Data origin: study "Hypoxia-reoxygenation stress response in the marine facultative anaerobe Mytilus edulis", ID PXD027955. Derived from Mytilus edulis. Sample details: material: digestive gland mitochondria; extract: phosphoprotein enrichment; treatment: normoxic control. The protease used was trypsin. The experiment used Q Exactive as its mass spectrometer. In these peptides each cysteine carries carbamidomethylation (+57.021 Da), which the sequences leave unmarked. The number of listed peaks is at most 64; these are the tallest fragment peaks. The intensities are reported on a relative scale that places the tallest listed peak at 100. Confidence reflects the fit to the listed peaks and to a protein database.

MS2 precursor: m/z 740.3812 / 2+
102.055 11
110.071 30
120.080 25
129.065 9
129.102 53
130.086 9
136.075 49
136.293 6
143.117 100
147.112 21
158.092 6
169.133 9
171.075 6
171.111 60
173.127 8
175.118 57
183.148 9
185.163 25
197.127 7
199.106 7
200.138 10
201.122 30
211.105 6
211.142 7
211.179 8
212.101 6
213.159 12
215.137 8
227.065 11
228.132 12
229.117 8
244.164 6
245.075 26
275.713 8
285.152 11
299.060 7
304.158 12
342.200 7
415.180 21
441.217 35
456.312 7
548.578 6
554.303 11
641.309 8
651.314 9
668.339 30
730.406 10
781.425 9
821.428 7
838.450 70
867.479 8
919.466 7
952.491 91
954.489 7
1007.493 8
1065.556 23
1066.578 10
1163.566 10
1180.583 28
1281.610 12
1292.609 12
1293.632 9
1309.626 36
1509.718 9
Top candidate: AVEDLNGLNIHER (secure)
Mods: none | Chemical formula: C62H102N20O22 | Theoretical neutral mass: 1478.7478 Da | Share of listed intensity explained: 64% | Cleavages seen: 11 of 12 | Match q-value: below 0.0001 | Precursor neutral mass: 1478.748 Da
Ions assigned:
mz,ion
143.12,a2
952.49,y8
838.45,y7
171.11,b2
175.12,y1
1309.63,y11
441.22,y3
668.34,y5
110.07,Imm-H
201.12,VE-CO internal
1180.58,y10
245.08,ED internal
415.18,b4
1292.61,y11-NH3
228.13,LN internal
304.16,y2
227.07,ED-H2O internal
102.06,Imm-E
285.15,LNG internal
554.30,y4
1163.57,y10-NH3
200.14,LN-CO internal
651.31,y5-NH3
781.43,y6
229.12,VE internal
821.43,y7-NH3
211.11,VE-H2O internal
158.09,y1-NH3